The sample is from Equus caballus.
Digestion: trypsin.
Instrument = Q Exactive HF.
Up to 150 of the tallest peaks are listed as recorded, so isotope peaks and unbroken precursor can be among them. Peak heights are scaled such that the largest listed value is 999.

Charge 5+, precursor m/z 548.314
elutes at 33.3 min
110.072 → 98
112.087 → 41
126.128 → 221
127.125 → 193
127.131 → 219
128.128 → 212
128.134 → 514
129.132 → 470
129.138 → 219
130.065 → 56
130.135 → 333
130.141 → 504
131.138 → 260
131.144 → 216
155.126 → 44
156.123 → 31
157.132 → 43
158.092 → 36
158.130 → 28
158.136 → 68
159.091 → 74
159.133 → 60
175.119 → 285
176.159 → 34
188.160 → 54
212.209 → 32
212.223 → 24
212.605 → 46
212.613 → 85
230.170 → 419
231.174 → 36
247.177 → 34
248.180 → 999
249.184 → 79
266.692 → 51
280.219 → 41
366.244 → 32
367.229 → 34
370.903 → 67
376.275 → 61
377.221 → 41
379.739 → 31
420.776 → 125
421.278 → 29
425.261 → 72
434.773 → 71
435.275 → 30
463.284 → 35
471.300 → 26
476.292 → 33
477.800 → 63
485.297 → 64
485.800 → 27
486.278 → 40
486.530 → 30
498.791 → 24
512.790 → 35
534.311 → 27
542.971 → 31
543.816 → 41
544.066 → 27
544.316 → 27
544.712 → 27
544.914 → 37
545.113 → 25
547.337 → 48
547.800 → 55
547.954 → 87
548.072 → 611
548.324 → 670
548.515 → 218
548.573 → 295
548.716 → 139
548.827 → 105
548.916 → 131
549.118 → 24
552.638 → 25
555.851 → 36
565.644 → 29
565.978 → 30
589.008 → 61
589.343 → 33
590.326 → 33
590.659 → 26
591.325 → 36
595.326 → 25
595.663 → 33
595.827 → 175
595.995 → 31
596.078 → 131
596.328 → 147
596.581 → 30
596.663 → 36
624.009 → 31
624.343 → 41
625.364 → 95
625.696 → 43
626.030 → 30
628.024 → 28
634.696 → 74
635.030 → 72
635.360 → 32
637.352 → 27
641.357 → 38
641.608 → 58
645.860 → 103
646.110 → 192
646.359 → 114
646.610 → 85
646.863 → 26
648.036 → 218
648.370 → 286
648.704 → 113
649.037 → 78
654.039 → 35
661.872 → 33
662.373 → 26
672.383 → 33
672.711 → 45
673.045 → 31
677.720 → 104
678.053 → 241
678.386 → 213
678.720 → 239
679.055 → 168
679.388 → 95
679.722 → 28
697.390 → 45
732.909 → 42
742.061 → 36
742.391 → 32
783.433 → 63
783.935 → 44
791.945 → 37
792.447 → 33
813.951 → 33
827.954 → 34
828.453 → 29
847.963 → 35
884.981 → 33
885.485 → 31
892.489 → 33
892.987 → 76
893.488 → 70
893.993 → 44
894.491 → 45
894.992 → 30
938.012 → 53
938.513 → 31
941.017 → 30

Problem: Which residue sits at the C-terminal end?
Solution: Lysine (K).

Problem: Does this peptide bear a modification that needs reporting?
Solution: Yes: a TMT 6/10/11-plex tag on the N-terminus, a TMT 6/10/11-plex tag on K1 and a TMT 6/10/11-plex tag on K18.

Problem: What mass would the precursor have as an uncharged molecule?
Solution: 2736.534 Da [(m/z − 1.00728) × 5].

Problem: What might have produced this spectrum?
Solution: [+229.1629]-K[+229.1629]GSHTWTAANDRPVPERK[+229.1629], 99%

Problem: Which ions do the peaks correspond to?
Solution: 110.072 Imm-H, 112.087 Imm-R-NH3, 126.128 tag reporter, 127.125 tag reporter, 127.131 tag reporter, 128.128 tag reporter, 128.134 tag reporter, 129.132 tag reporter, 129.138 tag reporter, 130.135 tag reporter, 130.141 tag reporter, 131.138 tag reporter, 131.144 tag reporter, 159.091 Imm-W, 230.170 tag ion, 231.174 tag ion iso1, 266.692 y_2++, 366.244 b_3++, 370.903 y_7+++, 376.275 y_1+, 379.739 y_4++, 434.773 b_4++, 435.275 b_4++ iso1, 476.292 b_5-H2O++, 477.800 y_6++, 485.297 b_5++, 485.800 b_5++ iso1, 544.712 p-H2O^5, 544.914 p-NH3^5, 545.113 p-NH3^5 iso1, 555.851 y_7++, 590.326 y_13+++, 590.659 y_13+++ iso1, 595.326 b_12+++, 595.663 b_12+++ iso1, 595.995 b_12+++ iso2, 624.009 y_14+++, 624.343 y_14+++ iso1, 661.872 y_9-NH3++, 662.373 y_9-NH3++ iso1, 697.390 y_10-NH3++, 732.909 y_11-NH3++, 783.433 y_12-NH3++, 783.935 y_12-NH3++ iso1, 791.945 y_12++, 792.447 y_12++ iso1, 884.981 y_13++, 885.485 y_13++ iso1, 892.489 b_12++, 941.017 b_13++

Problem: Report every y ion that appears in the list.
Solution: y1, y2, y4, y6, y7, y12, y13 and y14.